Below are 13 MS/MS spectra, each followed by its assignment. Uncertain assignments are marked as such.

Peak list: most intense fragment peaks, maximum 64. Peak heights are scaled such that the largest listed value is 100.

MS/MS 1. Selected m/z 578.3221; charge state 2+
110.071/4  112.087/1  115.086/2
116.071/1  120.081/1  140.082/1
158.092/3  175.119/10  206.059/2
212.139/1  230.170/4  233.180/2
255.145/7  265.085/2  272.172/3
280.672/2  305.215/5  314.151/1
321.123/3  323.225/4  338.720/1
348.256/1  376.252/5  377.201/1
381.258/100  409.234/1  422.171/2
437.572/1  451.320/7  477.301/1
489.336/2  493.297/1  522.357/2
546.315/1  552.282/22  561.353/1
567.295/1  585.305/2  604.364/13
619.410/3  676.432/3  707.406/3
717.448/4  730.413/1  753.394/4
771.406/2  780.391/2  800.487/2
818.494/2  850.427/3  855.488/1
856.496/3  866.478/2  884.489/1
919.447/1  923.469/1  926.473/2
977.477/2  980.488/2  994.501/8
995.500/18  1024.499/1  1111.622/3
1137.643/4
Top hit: (tmtpro)-ALDLTM(diox)R
Probability: 90%
Chemical formula: C42[13C]7H87N11[15N]2O16S
Intensity explained: 25%
Backbone bonds with an ion: 6 of 6
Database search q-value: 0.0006
Organism: Mus musculus
Matched peaks: y4 552.282 | b3 604.364 | y1 175.119 | b1 376.252 | cleaved tag 305.215 | b4 717.448 | y2-NH3 321.123 | y1-NH3 158.092 | y3-NH3 422.171 | b2 489.336 | b5-H2O 800.487 | b5 818.494 | y6 780.391 | a1 348.256 | imm(R-NH3) 112.087

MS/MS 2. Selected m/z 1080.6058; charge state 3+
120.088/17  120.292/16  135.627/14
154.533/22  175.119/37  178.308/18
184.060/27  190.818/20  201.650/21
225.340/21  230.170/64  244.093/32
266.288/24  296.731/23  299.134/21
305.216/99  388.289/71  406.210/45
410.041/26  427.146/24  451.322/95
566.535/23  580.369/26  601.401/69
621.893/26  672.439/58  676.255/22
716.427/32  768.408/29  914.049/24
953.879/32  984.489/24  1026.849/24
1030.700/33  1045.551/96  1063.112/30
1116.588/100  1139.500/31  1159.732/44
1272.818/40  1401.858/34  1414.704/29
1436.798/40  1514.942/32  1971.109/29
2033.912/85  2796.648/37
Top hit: (tmtpro)-TQDPAK(succ)APNSPDVLEIEFK(tmtpro)K(tmtpro)
Probability: 40%
Alternative assignments: other - 60%
Matched peaks: b7 1116.588 | cleaved tag 305.216 | b6 1045.551 | y1 451.322 | y4 1159.732 | y5 1272.818 | y6 1401.858 | y3 1030.700 | y7 1514.942 | b10 1414.704 | y4++ 580.369 | b15++ 984.489 | int(PNS) 299.134

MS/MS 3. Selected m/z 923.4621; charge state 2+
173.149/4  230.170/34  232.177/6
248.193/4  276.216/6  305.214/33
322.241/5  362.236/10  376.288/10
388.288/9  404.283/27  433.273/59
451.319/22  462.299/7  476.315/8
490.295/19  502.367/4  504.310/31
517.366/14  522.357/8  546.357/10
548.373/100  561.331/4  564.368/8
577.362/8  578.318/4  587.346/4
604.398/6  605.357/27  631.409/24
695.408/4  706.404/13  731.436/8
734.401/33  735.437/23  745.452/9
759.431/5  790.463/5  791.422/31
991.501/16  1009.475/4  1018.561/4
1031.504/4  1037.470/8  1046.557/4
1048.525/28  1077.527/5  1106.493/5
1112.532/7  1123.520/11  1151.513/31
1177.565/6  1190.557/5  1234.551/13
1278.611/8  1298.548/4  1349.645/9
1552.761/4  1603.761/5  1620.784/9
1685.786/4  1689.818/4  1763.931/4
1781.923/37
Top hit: [+304.2071]-QATEGPC[+45.9877]NM[+15.9949]PK[+304.2071]
Probability: 90%
Organism: Mus musculus
Matched peaks: y2 548.373 | b1 433.273 | cleaved tag 305.214 | b4 734.401 | b5 791.422 | b2 504.310 | b8 1151.513 | y7-CH4SO 1048.525 | b3 605.357 | y3-CH4SO 631.409 | y1 451.319 | y6-CH4SO 991.501 | b9-CH4SO 1234.551 | a4 706.404 | a8 1123.520 | y10-CH4SO 1349.645 | y4-CH4SO 745.452 | b7 1037.470 | a2 476.315 | a3 577.362 | y9-CH4SO 1278.611 | y8-CH4SO 1177.565 | b9 1298.548 | y3 695.408 | a7 1009.475 | b3-H2O 587.346

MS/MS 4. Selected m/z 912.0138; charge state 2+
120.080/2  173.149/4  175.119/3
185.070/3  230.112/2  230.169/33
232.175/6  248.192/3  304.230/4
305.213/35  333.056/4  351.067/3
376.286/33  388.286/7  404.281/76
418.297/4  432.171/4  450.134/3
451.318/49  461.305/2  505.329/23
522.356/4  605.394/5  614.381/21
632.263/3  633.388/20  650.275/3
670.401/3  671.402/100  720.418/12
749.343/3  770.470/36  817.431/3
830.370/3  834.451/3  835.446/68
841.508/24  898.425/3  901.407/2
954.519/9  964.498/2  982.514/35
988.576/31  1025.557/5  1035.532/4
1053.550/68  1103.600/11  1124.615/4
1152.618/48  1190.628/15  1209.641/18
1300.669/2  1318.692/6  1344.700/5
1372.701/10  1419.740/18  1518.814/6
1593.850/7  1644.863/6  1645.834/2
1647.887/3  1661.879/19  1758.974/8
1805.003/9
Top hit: (tmtpro)-VTQSN(deam)FAVGYK(tmtpro)
Probability: 99%
Chemical formula: C71[13C]14H133N15[15N]4O24
Intensity explained: 83%
Backbone bonds with an ion: 10 of 10
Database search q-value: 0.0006
Organism: Mus musculus
Matched peaks: y3 671.402 | b1 404.281 | b7 1053.550 | b5 835.446 | y1 451.318 | b8 1152.618 | y4 770.470 | cleaved tag 305.213 | b6 982.514 | a1 376.286 | y6 988.576 | y5 841.508 | b2 505.329 | y2 614.381 | b3 633.388 | b9 1209.641 | y10 1419.740 | y8 1190.628 | b4 720.418 | y7 1103.600 | b10 1372.701 | a6 954.519 | y9 1318.692 | a7 1025.557 | a10 1344.700 | a3 605.394 | int(TQSN(deam)) 432.171 | b7-H2O 1035.532 | b5-H2O 817.431 | int(TQ) 230.112 | b6-H2O 964.498 | imm(F) 120.080

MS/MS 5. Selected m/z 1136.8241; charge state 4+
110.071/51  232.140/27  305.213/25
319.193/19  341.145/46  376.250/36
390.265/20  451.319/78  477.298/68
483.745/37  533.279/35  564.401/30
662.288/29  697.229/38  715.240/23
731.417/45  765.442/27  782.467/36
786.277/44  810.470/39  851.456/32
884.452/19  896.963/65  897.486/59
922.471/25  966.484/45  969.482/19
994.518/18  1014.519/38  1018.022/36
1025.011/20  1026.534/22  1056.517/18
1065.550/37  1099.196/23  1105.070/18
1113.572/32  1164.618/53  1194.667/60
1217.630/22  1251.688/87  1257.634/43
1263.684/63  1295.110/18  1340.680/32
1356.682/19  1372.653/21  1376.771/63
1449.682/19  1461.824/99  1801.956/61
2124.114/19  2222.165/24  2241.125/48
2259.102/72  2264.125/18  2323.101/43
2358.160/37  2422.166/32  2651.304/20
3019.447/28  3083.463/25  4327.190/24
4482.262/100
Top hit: (tmtpro)-ATPYNYPVPVRDDGNM(ox)PDVPSHPQDPLGPSLDW(diox)LK(tmtpro)
Probability: 40%
Alternative assignments: other - 60%
Matched peaks: y10 1461.824 | y8 1251.688 | y1 451.319 | b18-CH4SO 2259.102 | b2 477.298 | b13++ 896.963 | y13 1801.956 | y7 1194.667 | imm(H) 110.071 | int(PQD) 341.145 | y10++ 731.417 | b18 2323.101 | b6 1014.519 | b19-CH4SO 2358.160 | b1 376.250 | y3 782.467 | b5 851.456 | b19 2422.166 | y2 564.401 | int(PSHPQD) 662.288 | b25-CH4SO 3019.447 | y3-NH3 765.442 | cleaved tag 305.213 | b25 3083.463 | y17 2222.165 | y19++ 1217.630 | b21-NH3++ 1295.110

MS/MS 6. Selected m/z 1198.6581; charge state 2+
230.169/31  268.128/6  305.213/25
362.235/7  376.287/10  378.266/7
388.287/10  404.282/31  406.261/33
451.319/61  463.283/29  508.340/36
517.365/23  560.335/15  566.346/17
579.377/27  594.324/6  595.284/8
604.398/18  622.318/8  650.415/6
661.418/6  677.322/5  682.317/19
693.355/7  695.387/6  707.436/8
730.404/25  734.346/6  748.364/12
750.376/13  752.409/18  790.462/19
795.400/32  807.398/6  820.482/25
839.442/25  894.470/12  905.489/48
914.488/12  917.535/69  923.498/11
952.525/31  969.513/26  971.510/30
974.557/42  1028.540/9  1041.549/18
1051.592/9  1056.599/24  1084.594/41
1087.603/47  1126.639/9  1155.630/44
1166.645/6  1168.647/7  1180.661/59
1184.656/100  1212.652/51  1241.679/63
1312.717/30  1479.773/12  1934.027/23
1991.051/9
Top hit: (tmtpro)-TGPP(ox)GPSGIAGPP(ox)GPP(ox)GAAGK(tmtpro)
Probability: 70%
Alternative assignments: other - 30%
Matched peaks: y10 1184.656 | y7 917.535 | y11 1241.679 | y1 451.319 | b11 1212.652 | y9 1087.603 | b10 1155.630 | y8 974.557 | b9 1084.594 | y2 508.340 | b1 406.261 | y12 1312.717 | b8 971.510 | b2 463.283 | y3 579.377 | cleaved tag 305.213 | b5 730.404 | y6 820.482 | a9 1056.599 | y19 1934.027 | b3 560.335 | b7 914.488 | b14 1479.773 | y20 1991.051 | y5 707.436 | a1 378.266 | int(GPP(ox)) 268.128 | y4 650.415

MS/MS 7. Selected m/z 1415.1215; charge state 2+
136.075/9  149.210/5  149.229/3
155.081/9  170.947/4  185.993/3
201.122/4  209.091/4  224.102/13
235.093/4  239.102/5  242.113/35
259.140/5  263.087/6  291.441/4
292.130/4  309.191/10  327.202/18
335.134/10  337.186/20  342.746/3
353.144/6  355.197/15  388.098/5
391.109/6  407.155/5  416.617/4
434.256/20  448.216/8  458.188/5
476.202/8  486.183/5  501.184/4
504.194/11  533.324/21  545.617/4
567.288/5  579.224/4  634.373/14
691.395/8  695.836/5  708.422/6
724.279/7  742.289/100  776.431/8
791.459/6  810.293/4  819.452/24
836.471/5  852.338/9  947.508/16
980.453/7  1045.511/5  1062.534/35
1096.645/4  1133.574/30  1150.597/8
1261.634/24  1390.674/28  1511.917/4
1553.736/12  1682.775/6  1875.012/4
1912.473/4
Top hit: [+304.2071]-EVTGQQDAQEYENYQPGSLC[+45.9877]GY
Probability: 90%
Organism: Mus musculus
Matched peaks: y7 742.289 | int(PGS) 242.113 | b7 1062.534 | b8 1133.574 | b10 1390.674 | b9 1261.634 | b5 819.452 | b2 533.324 | b1 434.256 | b6 947.508 | int(PGSL) 355.197 | b3 634.373 | int(PGS-H2O) 224.102 | b11 1553.736 | int(PGSLC[+45.9877]) 504.194 | int(PG) 155.081 | imm(Y) 136.075 | y8-H2O 852.338 | b4 691.395 | y7-H2O 724.279 | int(LC[+45.9877]) 263.087 | a5 791.459 | b12 1682.775 | y3 388.098 | int(YEN) 407.155 | y2 239.102 | b7-NH3 1045.511 | int(VT) 201.122 | y4 501.184 | int(YQ) 292.130 | int(LC[+45.9877]-CO) 235.093

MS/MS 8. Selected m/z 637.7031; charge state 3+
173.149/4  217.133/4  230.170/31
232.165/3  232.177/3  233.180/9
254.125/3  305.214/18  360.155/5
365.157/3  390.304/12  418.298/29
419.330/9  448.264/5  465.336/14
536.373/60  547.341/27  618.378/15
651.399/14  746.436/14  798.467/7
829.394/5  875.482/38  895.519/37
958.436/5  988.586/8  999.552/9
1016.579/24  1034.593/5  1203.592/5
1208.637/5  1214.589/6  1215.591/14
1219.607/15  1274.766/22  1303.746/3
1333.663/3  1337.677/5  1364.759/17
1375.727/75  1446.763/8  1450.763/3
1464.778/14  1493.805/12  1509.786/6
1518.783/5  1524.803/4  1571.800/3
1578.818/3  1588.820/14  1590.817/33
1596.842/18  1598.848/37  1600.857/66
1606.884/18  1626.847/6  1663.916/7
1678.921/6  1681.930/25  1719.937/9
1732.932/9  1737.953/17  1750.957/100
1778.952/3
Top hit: no confident match

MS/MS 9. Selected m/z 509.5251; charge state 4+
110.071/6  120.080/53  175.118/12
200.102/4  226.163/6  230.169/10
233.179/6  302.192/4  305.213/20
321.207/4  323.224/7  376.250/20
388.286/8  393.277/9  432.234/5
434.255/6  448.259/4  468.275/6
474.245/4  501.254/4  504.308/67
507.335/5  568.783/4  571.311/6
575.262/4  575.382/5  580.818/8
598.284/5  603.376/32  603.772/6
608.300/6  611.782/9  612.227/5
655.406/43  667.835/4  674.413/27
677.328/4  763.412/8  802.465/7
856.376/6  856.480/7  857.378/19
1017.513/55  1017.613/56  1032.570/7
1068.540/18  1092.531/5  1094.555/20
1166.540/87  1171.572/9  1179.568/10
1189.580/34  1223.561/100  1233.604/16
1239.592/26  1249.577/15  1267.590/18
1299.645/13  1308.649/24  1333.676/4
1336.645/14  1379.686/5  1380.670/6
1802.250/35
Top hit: (tmtpro)-AQVAQPGGDTIFGK(tmtpro) with a calcium ion in place of two protons (+37.947 Da); the site is not settled
Probability: 90%
Organism: Mus musculus
Matched peaks: b9 1166.540 | b2 504.308 | imm(F) 120.080 | y3 655.406 | b3 603.376 | b4 674.413 | a10 1239.592 | b1 376.250 | cleaved tag 305.213 | b10 1267.590 | y9 1233.604 | b10-H2O 1249.577 | b5 802.465 | y1++ 226.163 | b11 1380.670 | y9-H2O++ 608.300 | a3 575.382 | y8++ 568.783

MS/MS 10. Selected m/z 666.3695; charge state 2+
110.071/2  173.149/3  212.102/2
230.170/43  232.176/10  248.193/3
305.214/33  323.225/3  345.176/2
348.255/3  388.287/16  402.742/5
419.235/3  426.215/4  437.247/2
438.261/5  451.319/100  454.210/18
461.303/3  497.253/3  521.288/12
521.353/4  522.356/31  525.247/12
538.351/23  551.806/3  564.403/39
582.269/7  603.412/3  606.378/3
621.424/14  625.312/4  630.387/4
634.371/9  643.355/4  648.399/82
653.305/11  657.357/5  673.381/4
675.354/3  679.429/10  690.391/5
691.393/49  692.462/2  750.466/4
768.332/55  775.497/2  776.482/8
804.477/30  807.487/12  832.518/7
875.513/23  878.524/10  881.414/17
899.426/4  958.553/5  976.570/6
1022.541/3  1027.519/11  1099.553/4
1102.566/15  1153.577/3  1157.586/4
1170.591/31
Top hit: [+304.2071]-C[+45.9877]AGADLK[+304.2071]
Probability: 90%
Matched peaks: y1 451.319 | b5 768.332 | y2 564.403 | cleaved tag 305.214 | b1 454.210 | b6 881.414 | y5 807.487 | b2 525.247 | b4 653.305 | y6 878.524 | y3 679.429 | b3 582.269 | parent-H2O++ 657.357 | a1 426.215 | y4 750.466 | a4 625.312 | a2 497.253

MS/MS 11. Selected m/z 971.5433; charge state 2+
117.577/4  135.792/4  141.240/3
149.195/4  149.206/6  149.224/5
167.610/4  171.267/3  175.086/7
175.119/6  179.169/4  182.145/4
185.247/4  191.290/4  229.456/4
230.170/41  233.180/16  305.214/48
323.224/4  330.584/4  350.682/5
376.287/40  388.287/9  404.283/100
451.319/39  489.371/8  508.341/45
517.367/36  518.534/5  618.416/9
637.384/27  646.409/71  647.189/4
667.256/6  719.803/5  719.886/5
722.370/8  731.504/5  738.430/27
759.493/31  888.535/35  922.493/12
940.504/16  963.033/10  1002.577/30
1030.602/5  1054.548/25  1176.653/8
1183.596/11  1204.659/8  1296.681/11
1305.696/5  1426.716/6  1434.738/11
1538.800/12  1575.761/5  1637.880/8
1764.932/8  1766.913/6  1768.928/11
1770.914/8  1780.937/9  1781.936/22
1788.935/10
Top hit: (tmtpro)-VIELENW(ox)TEGK(tmtpro)
Probability: 90%
Chemical formula: C75[13C]14H142N16[15N]4O27
Intensity explained: 70%
Backbone bonds with an ion: 10 of 10
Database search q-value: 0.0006
Organism: Mus musculus
Matched peaks: b1 404.283 | b3 646.409 | cleaved tag 305.214 | y2 508.341 | a1 376.287 | y1 451.319 | b2 517.367 | b5 888.535 | b4 759.493 | b6 1002.577 | y4 738.430 | y3 637.384 | y6 1054.548 | y5 940.504 | y10 1538.800 | y5-H2O 922.493 | b9 1434.738 | y7 1183.596 | y8 1296.681 | parent-NH3++ 963.033 | a3 618.416 | a7 1176.653 | a2 489.371 | b7 1204.659 | b8 1305.696

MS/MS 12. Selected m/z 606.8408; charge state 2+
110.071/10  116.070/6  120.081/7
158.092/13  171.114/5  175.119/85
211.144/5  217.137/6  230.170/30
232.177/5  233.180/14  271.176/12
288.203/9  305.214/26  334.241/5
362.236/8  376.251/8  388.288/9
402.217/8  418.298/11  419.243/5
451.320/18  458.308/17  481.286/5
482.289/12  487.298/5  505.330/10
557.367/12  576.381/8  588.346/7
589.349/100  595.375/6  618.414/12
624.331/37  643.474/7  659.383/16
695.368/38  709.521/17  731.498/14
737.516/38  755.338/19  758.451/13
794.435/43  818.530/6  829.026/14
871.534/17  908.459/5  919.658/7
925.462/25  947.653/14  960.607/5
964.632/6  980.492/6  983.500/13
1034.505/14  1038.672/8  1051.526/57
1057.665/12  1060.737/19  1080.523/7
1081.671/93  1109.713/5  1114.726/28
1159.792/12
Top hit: (tmtpro)-GFN(deam)AVMIR
Probability: 99%
Chemical formula: C48[13C]7H90N12[15N]2O14S
Intensity explained: 36%
Backbone bonds with an ion: 6 of 7
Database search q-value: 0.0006
Organism: Mus musculus
Matched peaks: y5 589.349 | y1 175.119 | b5 794.435 | b4 695.368 | b3 624.331 | cleaved tag 305.214 | y1-NH3 158.092 | y2-NH3 271.176 | y2 288.203 | y3-NH3 402.217 | b1 362.236 | imm(F) 120.081 | y3 419.243 | a1 334.241

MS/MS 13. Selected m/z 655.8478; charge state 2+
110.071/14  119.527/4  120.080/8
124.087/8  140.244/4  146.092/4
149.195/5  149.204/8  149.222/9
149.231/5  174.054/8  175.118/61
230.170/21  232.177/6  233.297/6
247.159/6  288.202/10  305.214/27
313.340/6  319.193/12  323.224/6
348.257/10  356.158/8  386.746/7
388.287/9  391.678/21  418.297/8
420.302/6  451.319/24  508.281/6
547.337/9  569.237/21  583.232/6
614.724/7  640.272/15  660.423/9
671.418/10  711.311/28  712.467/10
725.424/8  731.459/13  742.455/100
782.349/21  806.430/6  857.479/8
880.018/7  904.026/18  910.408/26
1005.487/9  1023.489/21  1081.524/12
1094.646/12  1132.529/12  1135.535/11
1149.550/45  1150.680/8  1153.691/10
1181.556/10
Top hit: [+304.2071]-C[+45.9877]N[+0.9840]AAAQLIR
Probability: 90%
Organism: Mus musculus
Matched peaks: y7 742.455 | y1 175.118 | b4 711.311 | cleaved tag 305.214 | b6 910.408 | b2 569.237 | b5 782.349 | b7 1023.489 | b3 640.272 | y6 671.418 | y2 288.202 | b7-H2O 1005.487 | y8 857.479 | y7-NH3 725.424

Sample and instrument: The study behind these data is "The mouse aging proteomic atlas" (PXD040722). Origin (species): Mus musculus. Proteolytic enzyme: trypsin. The peptides were measured on Orbitrap Fusion Lumos.